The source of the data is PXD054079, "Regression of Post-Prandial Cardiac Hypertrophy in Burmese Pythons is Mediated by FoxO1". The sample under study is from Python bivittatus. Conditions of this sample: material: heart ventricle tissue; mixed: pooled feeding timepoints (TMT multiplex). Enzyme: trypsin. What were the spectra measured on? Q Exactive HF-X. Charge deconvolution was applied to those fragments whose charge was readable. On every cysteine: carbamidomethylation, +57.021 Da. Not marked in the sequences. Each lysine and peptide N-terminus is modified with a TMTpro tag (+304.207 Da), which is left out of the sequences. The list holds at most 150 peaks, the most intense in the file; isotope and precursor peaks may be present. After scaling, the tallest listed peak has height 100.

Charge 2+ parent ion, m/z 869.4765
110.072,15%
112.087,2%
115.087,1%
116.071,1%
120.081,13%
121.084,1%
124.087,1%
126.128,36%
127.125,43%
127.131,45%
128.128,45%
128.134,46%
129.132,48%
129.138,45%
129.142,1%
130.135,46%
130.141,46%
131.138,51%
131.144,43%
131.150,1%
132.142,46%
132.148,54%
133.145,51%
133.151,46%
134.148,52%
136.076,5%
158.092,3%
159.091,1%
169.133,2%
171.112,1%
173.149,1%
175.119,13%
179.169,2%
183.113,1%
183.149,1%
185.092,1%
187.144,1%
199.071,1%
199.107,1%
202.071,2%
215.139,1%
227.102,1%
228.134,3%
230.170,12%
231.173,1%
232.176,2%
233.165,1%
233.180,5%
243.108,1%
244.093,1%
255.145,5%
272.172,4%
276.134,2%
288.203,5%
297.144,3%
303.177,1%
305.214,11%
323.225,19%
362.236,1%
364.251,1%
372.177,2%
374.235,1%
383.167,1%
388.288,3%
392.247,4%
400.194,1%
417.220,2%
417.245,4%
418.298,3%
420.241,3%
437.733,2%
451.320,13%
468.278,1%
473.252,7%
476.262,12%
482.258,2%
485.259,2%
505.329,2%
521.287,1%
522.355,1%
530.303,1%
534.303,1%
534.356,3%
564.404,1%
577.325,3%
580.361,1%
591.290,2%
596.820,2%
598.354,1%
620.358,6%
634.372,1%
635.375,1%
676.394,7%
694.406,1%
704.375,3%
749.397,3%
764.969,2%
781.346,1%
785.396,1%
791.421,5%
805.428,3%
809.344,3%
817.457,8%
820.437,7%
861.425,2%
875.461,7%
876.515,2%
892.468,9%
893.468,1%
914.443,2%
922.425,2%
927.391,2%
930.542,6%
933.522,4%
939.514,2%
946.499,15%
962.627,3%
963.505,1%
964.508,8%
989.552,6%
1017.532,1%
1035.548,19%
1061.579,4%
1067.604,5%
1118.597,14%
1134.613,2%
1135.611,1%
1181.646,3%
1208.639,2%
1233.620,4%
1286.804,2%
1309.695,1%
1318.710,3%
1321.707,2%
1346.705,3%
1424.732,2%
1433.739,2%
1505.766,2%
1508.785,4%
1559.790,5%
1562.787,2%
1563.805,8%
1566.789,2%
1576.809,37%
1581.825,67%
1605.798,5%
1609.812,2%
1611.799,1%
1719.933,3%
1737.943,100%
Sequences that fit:
* SIDEAIQFINQR [confident]
Molecular formula: C70[13C]7H125N19[15N]2O24; Mass error: +0.1 ppm; Intensity explained: 67%; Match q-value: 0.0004; Protein's organism: Python bivittatus; Neutral mass: 1736.938 Da
Peak assignments: 112.087 imm R-NH3, 120.081 imm F, 121.084 imm F 13C, 126.128 reporter, 127.125 reporter, 127.131 reporter, 128.128 reporter, 128.134 reporter, 129.132 reporter, 129.138 reporter, 129.142 reporter, 130.135 reporter, 130.141 reporter, 131.138 reporter, 131.144 reporter, 131.150 reporter, 132.142 reporter, 132.148 reporter, 133.145 reporter, 133.151 reporter, 134.148 reporter, 158.092 y1-NH3, 175.119 y1, 303.177 y2, 305.214 tag ion, 364.251 a1, 392.247 b1, 400.194 y3-NH3, 417.220 y3, 505.329 b2, 530.303 y4, 620.358 b3, 749.397 b4, 805.428 y6, 820.437 b5, 933.522 b6, 989.552 y8, 1061.579 b7, 1118.597 y9, 1208.639 b8, 1233.620 y10, 1346.705 y11, 1737.943 p